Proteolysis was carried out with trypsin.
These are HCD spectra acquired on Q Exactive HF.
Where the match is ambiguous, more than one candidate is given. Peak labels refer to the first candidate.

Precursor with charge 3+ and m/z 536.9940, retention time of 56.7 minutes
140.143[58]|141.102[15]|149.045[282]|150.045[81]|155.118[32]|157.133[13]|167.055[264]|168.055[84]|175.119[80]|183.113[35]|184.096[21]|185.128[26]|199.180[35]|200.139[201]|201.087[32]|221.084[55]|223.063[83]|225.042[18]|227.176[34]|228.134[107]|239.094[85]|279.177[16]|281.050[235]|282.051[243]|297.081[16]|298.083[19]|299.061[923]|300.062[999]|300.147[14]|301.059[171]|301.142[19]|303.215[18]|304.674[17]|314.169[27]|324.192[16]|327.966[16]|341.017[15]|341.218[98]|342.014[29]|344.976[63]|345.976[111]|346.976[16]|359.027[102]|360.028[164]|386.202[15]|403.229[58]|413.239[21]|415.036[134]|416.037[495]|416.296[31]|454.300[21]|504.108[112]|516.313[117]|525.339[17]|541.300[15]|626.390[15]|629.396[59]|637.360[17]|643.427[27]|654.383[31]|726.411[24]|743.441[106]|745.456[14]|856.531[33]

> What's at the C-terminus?
That is arginine (R).

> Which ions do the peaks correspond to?
y(1) +R	175.12
y(2) +K[+100.0160]	403.23
y(3) +I	516.31
y(4) +I	629.40
y(5) +N	743.44
y(6) +I	856.53
b(2) +NL	228.13
b(3) +L	341.22
b(4) +L	454.30
b(5) +A	525.34
b(6) +E	654.38
y(2)-NH3	386.20
y(5)-NH3	726.41
b(3)-NH3	324.19
b(6)-NH3	637.36
a(2)	200.14
a(6)	626.39

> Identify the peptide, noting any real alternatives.
NLLLAEVINIIK[+100.0160]R
Reliability: near certain

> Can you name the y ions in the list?
y1, y2, y3, y4, y5 and y6.